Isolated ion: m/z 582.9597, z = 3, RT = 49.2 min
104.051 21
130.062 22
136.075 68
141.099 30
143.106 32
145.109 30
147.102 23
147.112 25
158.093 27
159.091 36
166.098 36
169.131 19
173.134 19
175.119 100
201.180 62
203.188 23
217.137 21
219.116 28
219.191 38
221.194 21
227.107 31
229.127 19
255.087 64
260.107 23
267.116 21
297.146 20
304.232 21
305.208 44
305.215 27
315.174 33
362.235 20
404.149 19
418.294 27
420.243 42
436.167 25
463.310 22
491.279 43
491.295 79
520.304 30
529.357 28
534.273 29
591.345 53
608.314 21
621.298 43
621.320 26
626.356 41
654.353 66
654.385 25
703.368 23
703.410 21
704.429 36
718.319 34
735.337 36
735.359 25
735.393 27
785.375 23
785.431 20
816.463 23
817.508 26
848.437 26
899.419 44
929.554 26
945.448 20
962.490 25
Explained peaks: {"immonium M": 104.051, "immonium Y": 136.075, "y1-17": 158.093, "immonium W": 159.091, "y1": 175.119, "cleaved tag": 305.215, "b1": 491.295, "y4": 534.273, "y5": 621.298, "a2": 626.356, "b2": 654.353, "y6-17": 718.319, "y6": 735.337, "y7": 848.437, "y8-17": 945.448, "y8": 962.490}
First choice: (itraq8)-WYMNLNSLMDR
Probability correct: 0.99
Not ruled out: none found
Mods: an iTRAQ 8-plex tag on the N-terminus | Molecular formula: C70[13C]7H119N20[15N]O21S2 | Calculated monoisotopic mass: 1745.8536 Da | Error: +2.1 ppm | Share of listed intensity explained: 33% | Backbone bonds with an ion: 8 of 10 | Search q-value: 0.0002 | Source protein: Endonuclease domain containing 1 (ENDOD1, A0ABI7XBC2) | Protein positions: 174-184 | Protein's organism: Felis catus

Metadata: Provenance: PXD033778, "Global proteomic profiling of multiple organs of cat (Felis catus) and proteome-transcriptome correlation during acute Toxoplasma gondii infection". The sample is from Felis catus. Tissue lysed in urea/thiourea, trypsin digestion, 8-plex iTRAQ labelling, SCX into 20 fractions, nanoLC on C18, TripleTOF 5600 data-dependent acquisition. enzyme=trypsin. Which instrument? TripleTOF 5600.